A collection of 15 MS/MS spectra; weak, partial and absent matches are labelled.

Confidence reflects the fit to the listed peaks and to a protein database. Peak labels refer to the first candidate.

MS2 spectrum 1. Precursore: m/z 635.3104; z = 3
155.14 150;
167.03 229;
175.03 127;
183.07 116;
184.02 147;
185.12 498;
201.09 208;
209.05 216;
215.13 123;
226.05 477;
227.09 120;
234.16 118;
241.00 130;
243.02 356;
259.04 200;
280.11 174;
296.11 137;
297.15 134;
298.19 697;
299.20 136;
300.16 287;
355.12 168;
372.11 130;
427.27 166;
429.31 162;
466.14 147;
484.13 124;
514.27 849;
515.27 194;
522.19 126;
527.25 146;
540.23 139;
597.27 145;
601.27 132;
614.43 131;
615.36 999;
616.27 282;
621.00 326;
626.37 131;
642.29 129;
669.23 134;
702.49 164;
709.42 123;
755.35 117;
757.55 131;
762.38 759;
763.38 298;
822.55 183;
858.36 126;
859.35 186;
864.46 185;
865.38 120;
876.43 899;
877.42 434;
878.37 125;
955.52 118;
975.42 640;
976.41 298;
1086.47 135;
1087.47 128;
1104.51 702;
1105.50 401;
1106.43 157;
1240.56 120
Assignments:
185.12 y1
298.19 y2
427.27 y3
514.27 y4
615.36 y5
762.38 y6
876.43 y7
975.42 y8
1104.51 y9
1240.56 y10
621.00 y10^2+
702.49 y11^2+
243.02 b2
372.11 b3
822.55 y13-H2O^2+
226.05 b2-NH3
355.12 b3-NH3
484.13 b4-NH3
215.13 a2
597.27 y5-H2O or y14^3+
515.27 y4 isotope
616.27 y5 isotope
763.38 y6 isotope
877.42 y7 isotope
976.41 y8 isotope
1105.50 y9 isotope
Sequence: NQEEYK[+8.0142]EVNFTSELR[+10.0083] (prob. 99%)

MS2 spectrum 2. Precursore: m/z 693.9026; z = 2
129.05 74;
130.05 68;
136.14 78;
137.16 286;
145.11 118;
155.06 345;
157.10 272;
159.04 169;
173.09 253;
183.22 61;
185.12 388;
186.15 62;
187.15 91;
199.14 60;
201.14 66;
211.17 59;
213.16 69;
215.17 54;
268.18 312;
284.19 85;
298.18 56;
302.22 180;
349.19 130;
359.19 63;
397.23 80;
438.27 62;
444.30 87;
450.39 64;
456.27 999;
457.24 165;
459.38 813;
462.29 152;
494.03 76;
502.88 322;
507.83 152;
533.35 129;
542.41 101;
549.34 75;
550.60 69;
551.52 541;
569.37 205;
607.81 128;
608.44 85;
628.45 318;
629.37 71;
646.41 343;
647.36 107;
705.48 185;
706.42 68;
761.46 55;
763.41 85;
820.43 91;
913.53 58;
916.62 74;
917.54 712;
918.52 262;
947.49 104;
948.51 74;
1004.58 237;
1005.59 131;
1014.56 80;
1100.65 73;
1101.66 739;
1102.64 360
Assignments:
302.22 y2
359.19 y3
456.27 y4
569.37 y5
705.48 y6
820.43 y7
917.54 y8
459.38 y8^2+
1004.58 y9
502.88 y9^2+
1101.66 y10
551.52 y10^2+
173.09 b2
137.16 y1-H2O
284.19 y2-H2O
438.27 y4-H2O
450.39 y8-H2O^2+
542.41 y10-H2O^2+
268.18 b3-H2O
549.34 b6-H2O
913.53 b9-H2O
145.11 a2
155.06 y1 or b2-H2O
607.81 y11^2+ or b12-H2O^2+
457.24 y4 isotope
706.42 y6 isotope
918.52 y8 isotope
1005.59 y9 isotope
1102.64 y10 isotope
Sequence: ATLPSPDK[+8.0142]LPGFK[+8.0142] (prob. 99%)

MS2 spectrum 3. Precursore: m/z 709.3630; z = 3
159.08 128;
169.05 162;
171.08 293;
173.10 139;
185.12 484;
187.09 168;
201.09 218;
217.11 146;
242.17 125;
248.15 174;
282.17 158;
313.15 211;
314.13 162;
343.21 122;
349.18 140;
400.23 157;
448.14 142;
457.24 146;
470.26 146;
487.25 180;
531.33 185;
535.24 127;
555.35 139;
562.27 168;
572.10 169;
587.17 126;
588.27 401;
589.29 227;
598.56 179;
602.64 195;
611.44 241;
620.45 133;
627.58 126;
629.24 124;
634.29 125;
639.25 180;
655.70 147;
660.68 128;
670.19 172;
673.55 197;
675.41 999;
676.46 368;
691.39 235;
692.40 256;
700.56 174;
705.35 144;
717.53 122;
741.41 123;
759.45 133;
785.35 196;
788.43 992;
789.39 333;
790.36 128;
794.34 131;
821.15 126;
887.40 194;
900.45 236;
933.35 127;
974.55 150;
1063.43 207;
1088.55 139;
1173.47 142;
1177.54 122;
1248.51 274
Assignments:
185.12 y1
400.23 y3
487.25 y4
588.27 y5
675.41 y6
788.43 y7
887.40 y8
974.55 y9
1088.55 y10
673.55 b6
620.45 b11^2+
282.17 y2-NH3
470.26 y4-NH3
555.35 b5-NH3
611.44 b11-H2O^2+
717.53 b13-H2O^2+
676.46 y6 isotope
789.39 y7 isotope
Sequence: K[+8.0142]K[+8.0142]TTPTPS[+79.9663]TNSVLSTSTNR[+10.0083] (prob. 35%); K[+8.0142]K[+8.0142]TT[+79.9663]PTPSTNSVLSTSTNR[+10.0083] (prob. 25%); K[+8.0142]K[+8.0142]TTPT[+79.9663]PSTNSVLSTSTNR[+10.0083] (prob. 20%); K[+8.0142]K[+8.0142]T[+79.9663]TPTPSTNSVLSTSTNR[+10.0083] (prob. 10%)
The site of the modification is ambiguous.

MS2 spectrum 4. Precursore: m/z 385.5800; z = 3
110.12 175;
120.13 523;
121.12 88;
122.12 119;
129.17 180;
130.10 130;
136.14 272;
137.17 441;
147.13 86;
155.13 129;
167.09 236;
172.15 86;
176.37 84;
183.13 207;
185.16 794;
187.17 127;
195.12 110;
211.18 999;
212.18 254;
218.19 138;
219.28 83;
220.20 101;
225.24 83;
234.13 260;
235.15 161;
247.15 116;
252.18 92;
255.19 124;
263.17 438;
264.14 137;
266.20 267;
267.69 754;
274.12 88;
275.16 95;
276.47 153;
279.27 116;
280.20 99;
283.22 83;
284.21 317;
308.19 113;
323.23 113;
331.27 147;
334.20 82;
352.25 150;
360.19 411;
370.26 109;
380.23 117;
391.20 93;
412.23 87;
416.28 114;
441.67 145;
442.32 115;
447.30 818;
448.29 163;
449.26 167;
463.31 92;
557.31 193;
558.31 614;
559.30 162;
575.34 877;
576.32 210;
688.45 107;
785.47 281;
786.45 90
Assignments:
185.16 y1
284.21 y2
447.30 y3
575.34 y4
688.45 y5
785.47 y6
137.17 b2^2+
370.26 b3
234.13 b4^2+
167.09 y1-H2O
266.20 y2-H2O
255.19 b2-H2O
352.25 b3-H2O
136.14 imm(Y)
448.29 y3 isotope
576.32 y4 isotope
786.45 y6 isotope
Sequence: K[+8.0142]K[+8.0142]PPIQYVR[+10.0083] (prob. 99%)

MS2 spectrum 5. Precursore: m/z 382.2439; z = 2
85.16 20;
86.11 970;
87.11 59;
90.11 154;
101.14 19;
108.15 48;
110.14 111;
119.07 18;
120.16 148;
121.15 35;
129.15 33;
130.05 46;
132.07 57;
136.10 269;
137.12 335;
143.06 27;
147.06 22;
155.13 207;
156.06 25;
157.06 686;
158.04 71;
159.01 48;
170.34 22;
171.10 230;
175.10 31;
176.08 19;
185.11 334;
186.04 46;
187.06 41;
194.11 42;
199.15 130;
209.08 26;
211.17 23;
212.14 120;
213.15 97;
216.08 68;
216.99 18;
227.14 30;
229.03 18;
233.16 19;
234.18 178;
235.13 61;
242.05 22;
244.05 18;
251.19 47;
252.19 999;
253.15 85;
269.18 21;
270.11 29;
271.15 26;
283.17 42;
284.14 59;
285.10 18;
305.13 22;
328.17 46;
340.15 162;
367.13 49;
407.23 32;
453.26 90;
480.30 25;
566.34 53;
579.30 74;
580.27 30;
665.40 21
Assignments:
155.13 y1
252.19 y2
367.13 y3
480.30 y4
579.30 y5
185.11 b2
284.14 b3
137.12 y1-H2O
234.18 y2-H2O
157.06 a2
86.11 imm(L/I)
580.27 y5 isotope
Sequence: AIVIDPK[+8.0142] (prob. 99%)

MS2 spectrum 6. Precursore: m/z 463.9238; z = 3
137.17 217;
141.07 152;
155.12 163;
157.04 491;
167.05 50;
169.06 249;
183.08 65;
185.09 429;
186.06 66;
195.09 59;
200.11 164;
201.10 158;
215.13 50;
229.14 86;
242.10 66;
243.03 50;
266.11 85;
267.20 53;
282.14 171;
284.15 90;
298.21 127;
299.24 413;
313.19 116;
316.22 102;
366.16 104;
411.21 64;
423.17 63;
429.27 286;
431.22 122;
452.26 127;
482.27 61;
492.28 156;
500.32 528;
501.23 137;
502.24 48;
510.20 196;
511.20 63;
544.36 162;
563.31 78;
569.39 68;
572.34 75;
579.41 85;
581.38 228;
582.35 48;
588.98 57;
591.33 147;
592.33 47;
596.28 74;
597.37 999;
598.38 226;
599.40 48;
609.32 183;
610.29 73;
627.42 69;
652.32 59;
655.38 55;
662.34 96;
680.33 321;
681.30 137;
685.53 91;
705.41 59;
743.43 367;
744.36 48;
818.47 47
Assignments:
185.09 y1
316.22 y2
429.27 y3
215.13 y3^2+
500.32 y4
597.37 y5
299.24 y5^2+
581.38 y11^2+
431.22 y12^3+
229.14 b2
366.16 b3
423.17 b4
510.20 b5
609.32 b6
680.33 b7
298.21 y2-H2O
411.21 y3-H2O
579.41 y5-H2O
492.28 b5-H2O
591.33 b6-H2O
662.34 b7-H2O
501.23 y4 isotope
511.20 b5 isotope
592.33 b6-H2O isotope
598.38 y5 isotope
610.29 b6 isotope
681.30 b7 isotope
Sequence: VEHGSVALPAIMR[+10.0083] (prob. 99%)

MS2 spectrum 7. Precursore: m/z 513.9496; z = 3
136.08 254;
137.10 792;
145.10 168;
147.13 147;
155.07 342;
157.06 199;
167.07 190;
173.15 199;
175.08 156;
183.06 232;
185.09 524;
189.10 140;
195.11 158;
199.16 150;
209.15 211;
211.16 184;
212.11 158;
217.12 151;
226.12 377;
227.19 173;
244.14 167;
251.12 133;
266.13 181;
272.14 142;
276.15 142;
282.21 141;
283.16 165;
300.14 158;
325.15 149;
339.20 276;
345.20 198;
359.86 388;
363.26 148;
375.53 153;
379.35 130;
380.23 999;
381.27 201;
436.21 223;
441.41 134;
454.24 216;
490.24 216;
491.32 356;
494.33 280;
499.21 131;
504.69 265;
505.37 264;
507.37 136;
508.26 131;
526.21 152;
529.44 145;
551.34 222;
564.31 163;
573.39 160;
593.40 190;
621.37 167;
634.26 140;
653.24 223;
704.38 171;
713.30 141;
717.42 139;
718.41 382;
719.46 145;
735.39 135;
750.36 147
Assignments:
155.07 y1
283.16 y2
380.23 y3
621.37 y5
718.41 y6
189.10 b2
325.15 b3
454.24 b4
551.34 b5
276.15 b5^2+
735.39 b7
137.10 y1-H2O
266.13 y2-NH3
363.26 y3-NH3
490.24 y4-H2O
436.21 b4-H2O
359.86 y6^2+ or b7-NH3^2+
381.27 y3 isotope
719.46 y6 isotope
Sequence: TSK[+8.0142]EPPSSPLQPQK[+8.0142] (prob. 99%)

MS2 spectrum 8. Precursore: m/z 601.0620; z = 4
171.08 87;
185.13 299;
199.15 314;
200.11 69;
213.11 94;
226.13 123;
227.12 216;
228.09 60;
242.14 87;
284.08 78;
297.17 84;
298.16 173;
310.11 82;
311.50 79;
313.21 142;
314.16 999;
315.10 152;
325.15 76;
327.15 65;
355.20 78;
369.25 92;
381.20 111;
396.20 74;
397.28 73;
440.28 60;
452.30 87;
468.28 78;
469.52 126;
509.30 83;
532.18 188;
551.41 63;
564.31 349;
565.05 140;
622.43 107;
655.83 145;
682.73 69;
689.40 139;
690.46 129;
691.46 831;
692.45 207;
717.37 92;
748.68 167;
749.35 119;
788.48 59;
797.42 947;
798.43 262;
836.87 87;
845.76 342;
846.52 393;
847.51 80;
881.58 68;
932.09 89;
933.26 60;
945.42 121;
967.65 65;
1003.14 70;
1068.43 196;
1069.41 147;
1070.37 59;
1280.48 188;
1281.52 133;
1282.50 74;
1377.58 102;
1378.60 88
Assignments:
185.13 y1
314.16 y2
655.83 y10^2+
691.46 y11^2+
748.68 y12^2+
797.42 y13^2+
532.18 y13^3+
845.76 y14^2+
564.31 y14^3+
881.58 y15^2+
932.09 y16^2+
967.65 y17^2+
1003.14 y18^2+
227.12 b2
298.16 b3
468.28 b5
297.17 y2-NH3
788.48 y13-H2O^2+
836.87 y14-H2O^2+
622.43 b7-H2O
199.15 a2
369.25 a4
440.28 a5
Sequence: LLAVAATAPPDAPNR[+10.0083]EEVFDER[+10.0083] (prob. 99%)

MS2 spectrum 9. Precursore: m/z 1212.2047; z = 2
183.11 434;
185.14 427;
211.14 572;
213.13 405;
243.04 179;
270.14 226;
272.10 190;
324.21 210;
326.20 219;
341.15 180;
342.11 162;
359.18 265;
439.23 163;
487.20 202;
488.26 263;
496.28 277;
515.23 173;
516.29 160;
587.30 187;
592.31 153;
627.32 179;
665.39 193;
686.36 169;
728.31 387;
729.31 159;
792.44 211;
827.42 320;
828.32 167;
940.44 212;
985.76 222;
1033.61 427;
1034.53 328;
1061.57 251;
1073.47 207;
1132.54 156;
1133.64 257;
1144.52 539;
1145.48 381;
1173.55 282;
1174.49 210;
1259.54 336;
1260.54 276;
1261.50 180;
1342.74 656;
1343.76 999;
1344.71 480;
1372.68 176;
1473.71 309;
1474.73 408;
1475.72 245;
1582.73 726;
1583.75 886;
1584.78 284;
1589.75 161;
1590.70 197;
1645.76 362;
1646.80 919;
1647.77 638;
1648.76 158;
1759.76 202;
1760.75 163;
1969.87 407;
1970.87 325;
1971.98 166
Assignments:
592.31 y4
792.44 y6
1033.61 y9
1132.54 y10
1342.74 y12
1473.71 y13
1645.76 y15
213.13 b2
326.20 b3
665.39 b6
1372.68 b13-H2O
185.14 a2 or y1
1034.53 y9 isotope
Sequence: VILEPLIGDMPLVGALSIFFLR[+10.0083] (prob. 99%)

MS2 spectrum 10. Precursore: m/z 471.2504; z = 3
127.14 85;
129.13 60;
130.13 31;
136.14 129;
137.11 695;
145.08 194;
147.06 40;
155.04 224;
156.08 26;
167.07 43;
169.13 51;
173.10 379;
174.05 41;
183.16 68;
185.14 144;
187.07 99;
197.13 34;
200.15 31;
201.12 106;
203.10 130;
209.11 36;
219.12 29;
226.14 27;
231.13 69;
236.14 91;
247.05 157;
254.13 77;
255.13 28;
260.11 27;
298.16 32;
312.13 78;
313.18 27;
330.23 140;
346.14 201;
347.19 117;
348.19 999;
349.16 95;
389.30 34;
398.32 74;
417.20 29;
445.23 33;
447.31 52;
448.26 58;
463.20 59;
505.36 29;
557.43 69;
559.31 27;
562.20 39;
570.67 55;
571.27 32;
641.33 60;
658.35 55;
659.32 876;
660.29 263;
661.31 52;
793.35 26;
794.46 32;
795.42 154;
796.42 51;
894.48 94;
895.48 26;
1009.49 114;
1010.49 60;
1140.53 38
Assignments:
185.14 y1
348.19 y2
463.20 y3
659.32 y5
795.42 y6
398.32 y6^2+
894.48 y7
1009.49 y8
505.36 y8^2+
1140.53 y9
173.10 b2
167.07 y1-H2O
445.23 y3-H2O
641.33 y5-H2O
155.04 b2-H2O
254.13 b3-H2O
145.08 a2
330.23 y5^2+ or y2-H2O
136.14 imm(Y)
660.29 y5 isotope
796.42 y6 isotope
895.48 y7 isotope
1010.49 y8 isotope
Sequence: ATVMDVK[+8.0142]PVDYR[+10.0083] (prob. 99%)

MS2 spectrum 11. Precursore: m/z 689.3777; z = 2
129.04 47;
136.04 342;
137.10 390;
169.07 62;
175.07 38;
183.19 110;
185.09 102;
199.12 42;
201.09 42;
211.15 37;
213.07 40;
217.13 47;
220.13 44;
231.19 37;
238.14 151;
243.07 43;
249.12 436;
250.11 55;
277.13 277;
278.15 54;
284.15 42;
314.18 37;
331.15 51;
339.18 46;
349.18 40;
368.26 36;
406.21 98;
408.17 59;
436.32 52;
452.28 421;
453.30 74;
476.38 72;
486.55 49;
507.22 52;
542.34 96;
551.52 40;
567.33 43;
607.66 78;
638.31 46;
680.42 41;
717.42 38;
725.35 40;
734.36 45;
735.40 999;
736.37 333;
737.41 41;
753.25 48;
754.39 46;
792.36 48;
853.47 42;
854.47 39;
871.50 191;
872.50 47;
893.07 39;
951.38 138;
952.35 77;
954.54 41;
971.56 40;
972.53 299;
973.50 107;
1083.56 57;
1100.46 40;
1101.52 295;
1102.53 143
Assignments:
185.09 y1
339.18 y3
452.28 y4
567.33 y5
638.31 y6
735.40 y7
368.26 y7^2+
871.50 y8
436.32 y8^2+
972.53 y9
1101.52 y10
277.13 b2
406.21 b3
507.22 b4
717.42 y7-H2O
853.47 y8-H2O
954.54 y9-H2O
1083.56 y10-H2O
542.34 y10-H2O^2+
249.12 a2
680.42 precursor-H2O^2+
453.30 y4 isotope
736.37 y7 isotope
872.50 y8 isotope
973.50 y9 isotope
1102.53 y10 isotope
Sequence: YLETK[+8.0142]PADLGPR[+10.0083] (prob. 99%)

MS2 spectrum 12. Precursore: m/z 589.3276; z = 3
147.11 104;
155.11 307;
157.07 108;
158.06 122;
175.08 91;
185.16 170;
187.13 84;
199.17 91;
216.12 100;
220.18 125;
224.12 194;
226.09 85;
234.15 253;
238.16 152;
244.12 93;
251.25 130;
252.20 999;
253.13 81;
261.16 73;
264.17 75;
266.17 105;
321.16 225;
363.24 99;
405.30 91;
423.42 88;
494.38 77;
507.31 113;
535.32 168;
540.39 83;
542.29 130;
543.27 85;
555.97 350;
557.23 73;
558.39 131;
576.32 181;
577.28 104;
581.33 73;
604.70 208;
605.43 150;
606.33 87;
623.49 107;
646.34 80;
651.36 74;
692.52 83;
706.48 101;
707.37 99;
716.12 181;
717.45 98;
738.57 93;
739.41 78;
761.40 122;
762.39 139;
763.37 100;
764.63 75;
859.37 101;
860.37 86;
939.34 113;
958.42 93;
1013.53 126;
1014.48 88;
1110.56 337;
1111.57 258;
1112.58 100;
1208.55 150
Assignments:
155.11 y1
252.20 y2
535.32 y5
1208.55 y11
604.70 y11^2+
238.16 b2
558.39 b5
234.15 y2-H2O
717.45 y7-H3PO4
423.42 y8-H3PO4^2+
507.31 y10-H3PO4^2+
1110.56 y11-H3PO4
220.18 b2-H2O
540.39 b5-H2O
716.12 y14-H3PO4^2+ or y13^2+
Sequence: K[+8.0142]TPSK[+8.0142]PPAQLS[+79.9663]PSVPK[+8.0142] (prob. 95%)

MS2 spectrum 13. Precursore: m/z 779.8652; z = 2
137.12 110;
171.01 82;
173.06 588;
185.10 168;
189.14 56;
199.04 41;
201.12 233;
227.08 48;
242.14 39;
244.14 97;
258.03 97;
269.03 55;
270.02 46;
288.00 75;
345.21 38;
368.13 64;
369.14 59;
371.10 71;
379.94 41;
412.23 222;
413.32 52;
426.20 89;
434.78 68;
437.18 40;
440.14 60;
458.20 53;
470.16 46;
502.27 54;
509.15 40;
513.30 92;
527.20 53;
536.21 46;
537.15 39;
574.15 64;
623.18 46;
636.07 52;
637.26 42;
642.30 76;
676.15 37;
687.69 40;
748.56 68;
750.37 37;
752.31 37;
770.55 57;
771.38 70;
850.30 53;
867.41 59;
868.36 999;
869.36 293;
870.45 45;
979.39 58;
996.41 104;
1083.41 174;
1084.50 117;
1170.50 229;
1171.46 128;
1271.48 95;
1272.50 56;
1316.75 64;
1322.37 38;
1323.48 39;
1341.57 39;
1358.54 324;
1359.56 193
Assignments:
185.10 y1
513.30 y4
642.30 y5
868.36 y7
434.78 y7^2+
996.41 y8
1083.41 y9
1170.50 y10
1271.48 y11
1358.54 y12
201.12 b2
288.00 b3
850.30 y7-H2O
979.39 y8-NH3
1341.57 y12-NH3
371.10 b4-H2O
458.20 b5-H2O
173.06 a2
426.20 y7-H2O^2+ or y7-NH3^2+
869.36 y7 isotope
1084.50 y9 isotope
1171.46 y10 isotope
1272.50 y11 isotope
1359.56 y12 isotope
Sequence: TVSTSSQPEENVDR[+10.0083] (prob. 99%)

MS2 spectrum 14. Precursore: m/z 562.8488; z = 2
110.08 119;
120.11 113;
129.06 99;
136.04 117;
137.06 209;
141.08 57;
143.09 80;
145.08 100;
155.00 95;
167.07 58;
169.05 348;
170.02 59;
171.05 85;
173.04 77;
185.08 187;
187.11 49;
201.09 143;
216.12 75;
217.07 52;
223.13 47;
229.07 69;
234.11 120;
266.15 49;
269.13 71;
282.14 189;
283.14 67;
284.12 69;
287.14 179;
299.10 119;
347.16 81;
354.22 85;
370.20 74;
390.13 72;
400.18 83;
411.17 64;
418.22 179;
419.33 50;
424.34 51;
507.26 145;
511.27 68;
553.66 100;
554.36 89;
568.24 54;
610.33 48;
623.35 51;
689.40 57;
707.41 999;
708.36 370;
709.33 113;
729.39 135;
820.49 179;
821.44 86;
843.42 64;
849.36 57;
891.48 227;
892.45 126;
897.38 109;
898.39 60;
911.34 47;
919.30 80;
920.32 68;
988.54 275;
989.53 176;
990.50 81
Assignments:
185.08 y1
424.34 y4
511.27 y5
610.33 y6
707.41 y7
354.22 y7^2+
820.49 y8
891.48 y9
988.54 y10
234.11 b2
418.22 b4
167.07 y1-H2O
689.40 y7-H2O
216.12 b2-H2O
287.14 b3-H2O
400.18 b4-H2O
553.66 precursor-H2O^2+
419.33 b4 isotope
708.36 y7 isotope
821.44 y8 isotope
892.45 y9 isotope
989.53 y10 isotope
Sequence: K[+8.0142]PALPVSPAAR[+10.0083] (prob. 99%)

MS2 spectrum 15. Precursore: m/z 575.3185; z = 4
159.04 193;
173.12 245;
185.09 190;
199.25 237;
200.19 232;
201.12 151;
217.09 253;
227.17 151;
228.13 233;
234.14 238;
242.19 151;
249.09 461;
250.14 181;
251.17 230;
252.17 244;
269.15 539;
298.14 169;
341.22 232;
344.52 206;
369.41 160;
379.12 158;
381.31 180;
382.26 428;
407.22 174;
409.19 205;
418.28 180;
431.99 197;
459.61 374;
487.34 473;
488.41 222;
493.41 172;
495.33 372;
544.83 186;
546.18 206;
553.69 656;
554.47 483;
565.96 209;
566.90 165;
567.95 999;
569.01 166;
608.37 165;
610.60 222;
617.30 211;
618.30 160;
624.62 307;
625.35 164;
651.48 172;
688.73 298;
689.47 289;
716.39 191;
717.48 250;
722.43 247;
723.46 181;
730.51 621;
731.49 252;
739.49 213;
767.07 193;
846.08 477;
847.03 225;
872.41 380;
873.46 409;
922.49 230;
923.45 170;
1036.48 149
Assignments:
269.15 y2
382.26 y3
495.33 y4
608.37 y5
722.43 y6
651.48 y11^2+
159.04 b2
409.19 b4
546.18 b5
617.30 b6
716.39 b7
567.95 b11^2+
379.12 b11^3+
624.62 b12^2+
688.73 b13^2+
459.61 b13^3+
739.49 b14^2+
846.08 b16^2+
251.17 y2-H2O
252.17 y2-NH3
730.51 b14-H2O^2+
922.49 y8 or b9-H2O
Sequence: SALHHAVHSGHLETVNLLLNK[+8.0142] (prob. 99%)

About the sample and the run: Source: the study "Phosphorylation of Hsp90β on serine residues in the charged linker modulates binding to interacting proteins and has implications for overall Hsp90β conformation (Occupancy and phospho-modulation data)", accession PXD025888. The sample comes from Homo sapiens. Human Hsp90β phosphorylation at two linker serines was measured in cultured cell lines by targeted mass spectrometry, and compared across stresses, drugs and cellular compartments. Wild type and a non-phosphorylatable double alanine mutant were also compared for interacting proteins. Hsp90β immunopurified, SDS-PAGE, trypsin/LysC digestion, SILAC heavy reference mixed 1:1; or miST digestion with TiO2 phosphopeptide enrichment. Orbitrap Fusion, nanoLC C18, PRM or DDA. Acquisition instrument: Orbitrap Fusion. Fragment tolerance: 0.5 m/z.